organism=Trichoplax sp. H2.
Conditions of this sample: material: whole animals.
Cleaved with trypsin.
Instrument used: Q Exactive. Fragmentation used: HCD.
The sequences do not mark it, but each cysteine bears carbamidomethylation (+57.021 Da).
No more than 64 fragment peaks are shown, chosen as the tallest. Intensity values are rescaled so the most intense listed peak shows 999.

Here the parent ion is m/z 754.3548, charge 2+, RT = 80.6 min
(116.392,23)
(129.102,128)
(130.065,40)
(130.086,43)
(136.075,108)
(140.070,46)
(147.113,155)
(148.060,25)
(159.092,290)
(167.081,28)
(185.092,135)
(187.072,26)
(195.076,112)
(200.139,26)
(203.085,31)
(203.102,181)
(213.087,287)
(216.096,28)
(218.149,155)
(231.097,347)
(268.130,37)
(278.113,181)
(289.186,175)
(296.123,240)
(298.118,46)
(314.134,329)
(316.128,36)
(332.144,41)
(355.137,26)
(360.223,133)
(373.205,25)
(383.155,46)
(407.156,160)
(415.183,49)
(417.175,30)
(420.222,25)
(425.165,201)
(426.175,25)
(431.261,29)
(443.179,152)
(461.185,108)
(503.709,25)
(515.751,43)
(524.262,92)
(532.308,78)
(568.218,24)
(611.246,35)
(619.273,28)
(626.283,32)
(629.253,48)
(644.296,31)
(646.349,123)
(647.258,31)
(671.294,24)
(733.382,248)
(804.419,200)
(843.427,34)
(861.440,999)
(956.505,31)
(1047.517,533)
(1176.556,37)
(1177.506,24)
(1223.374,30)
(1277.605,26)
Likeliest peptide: ETTEWGASNTAAAAK, probability 0.99
PTMs: none; Molecular formula: C63H98N18O25; Calculated mass: 1506.6951 Da; Cleavages seen: 13 of 14; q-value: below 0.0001; Neutral mass: 1506.695 Da; Order not shown by the fragments: E1-T2
Fragment ions: 129.10: y1-H2O, 130.09: y1-NH3, 147.11: y1, 159.09: W immonium, 200.14: y2-H2O, 203.10: a2, 213.09: b2-H2O, 216.10: int NT, 218.15: y2, 231.10: b2, 289.19: y3, 298.12: int EW-H2O, 314.13: b3-H2O, 316.13: int EW, 332.14: b3, 360.22: y4, 417.18: int TEW, 431.26: y5, 443.18: b4-H2O, 461.19: b4, 515.75: y11-NH3^2, 524.26: y11^2, 532.31: y6, 619.27: a5, 629.25: b5-H2O, 646.35: y7, 647.26: b5, 733.38: y8, 804.42: y9, 843.43: y10-H2O, 861.44: y10, 1047.52: y11, 1176.56: y12, 1277.61: y13